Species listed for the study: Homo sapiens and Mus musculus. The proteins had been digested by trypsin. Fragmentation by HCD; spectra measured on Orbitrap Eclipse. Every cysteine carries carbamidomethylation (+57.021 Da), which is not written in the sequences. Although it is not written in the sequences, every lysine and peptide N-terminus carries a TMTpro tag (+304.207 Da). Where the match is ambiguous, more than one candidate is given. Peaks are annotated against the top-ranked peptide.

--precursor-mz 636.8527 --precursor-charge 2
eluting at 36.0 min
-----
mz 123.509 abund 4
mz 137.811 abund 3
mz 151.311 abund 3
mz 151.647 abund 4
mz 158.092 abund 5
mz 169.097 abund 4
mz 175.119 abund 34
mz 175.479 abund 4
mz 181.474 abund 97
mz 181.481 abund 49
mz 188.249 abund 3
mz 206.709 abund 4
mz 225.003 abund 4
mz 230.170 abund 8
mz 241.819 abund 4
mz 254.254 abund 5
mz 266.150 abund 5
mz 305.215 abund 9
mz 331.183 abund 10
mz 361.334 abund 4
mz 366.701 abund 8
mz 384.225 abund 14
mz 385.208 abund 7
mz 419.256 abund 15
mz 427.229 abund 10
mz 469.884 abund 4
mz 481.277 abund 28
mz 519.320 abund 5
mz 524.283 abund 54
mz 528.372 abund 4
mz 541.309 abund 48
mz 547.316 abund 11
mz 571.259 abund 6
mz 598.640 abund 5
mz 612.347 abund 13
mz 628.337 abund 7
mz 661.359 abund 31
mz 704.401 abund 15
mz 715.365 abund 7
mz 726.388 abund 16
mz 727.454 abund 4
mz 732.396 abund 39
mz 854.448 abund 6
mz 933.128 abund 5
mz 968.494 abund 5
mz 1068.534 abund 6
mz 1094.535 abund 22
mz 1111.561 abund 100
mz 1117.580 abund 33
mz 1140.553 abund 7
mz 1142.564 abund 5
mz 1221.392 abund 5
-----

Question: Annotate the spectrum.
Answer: y1 +R 175.119 | y5 541.309 | y6 +A 612.347 | y7 +N 726.388 | y8 +Q 854.448 | b1 +N 419.256 | b2 +Q 547.316 | b3 +N 661.359 | b4 +A 732.396 | y1-NH3 158.092 | y4-NH3 427.229 | y5-NH3 524.283 | b4-NH3 715.365 | a2 519.320 | a4 704.401 | precursor-NH3++ 628.337 | int(APP) 266.150 | intact tag 305.215

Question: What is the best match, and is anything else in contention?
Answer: NQNAPPATR, probability 0.99

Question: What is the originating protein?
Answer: Myotubularin-related protein 13 (SBF2, Q86WG5, Homo sapiens), residues 512 to 520 (not unique: other genes encoding it, 1).

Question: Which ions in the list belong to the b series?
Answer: b1, b2, b3 and b4.

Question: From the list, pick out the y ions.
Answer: y1, y5, y6, y7 and y8.

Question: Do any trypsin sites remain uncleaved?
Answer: Zero missed sites.